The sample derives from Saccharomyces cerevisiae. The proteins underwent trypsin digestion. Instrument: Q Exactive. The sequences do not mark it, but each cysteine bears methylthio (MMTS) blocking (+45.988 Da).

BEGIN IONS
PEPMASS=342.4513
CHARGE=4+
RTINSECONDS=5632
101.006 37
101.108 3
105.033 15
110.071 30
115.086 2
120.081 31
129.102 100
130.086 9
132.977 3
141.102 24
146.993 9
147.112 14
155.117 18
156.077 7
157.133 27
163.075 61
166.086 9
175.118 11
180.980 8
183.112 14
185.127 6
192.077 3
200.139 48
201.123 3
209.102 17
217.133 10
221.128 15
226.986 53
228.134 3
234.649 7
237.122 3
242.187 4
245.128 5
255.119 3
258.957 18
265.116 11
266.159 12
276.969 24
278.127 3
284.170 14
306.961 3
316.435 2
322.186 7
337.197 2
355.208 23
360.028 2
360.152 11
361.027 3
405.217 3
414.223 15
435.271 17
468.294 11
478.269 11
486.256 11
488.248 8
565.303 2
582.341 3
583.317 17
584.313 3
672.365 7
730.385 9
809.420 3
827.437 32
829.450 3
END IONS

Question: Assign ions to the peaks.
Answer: y1 +K (147.112), y2 +H (284.170), y3 +A (355.208), y4 +I (468.294), y4++ (234.649), y5 +D (583.317), y6 +F (730.385), y7 +P (827.437), y7++ (414.223), y8++ +K (478.269), b2 +NI (228.134), y1-H2O (129.102), y1-NH3 (130.086), y2-H2O (266.159), y3-H2O (337.197), y5-H2O (565.303), y7-H2O (809.420), y7-H2O++ (405.217), a2 (200.139), internal IAH (322.186), internal PFD (360.152), internal KPFD (488.248), imm. K (101.108), imm. H (110.071), imm. F (120.081)

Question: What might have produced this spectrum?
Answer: NIALKPFDIAHK
ID confidence: 0.99

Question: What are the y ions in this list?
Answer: y1, y2, y3, y4, y5, y6, y7 and y8.

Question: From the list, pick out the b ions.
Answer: b2.

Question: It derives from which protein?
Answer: Replication factor C subunit 1 (RFC1, P38630), residues 546 to 557.

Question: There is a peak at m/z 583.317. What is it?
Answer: The ion observed at m/z 583.317 is y5. It represents the last 5 residues (DIAHK), charge 1+.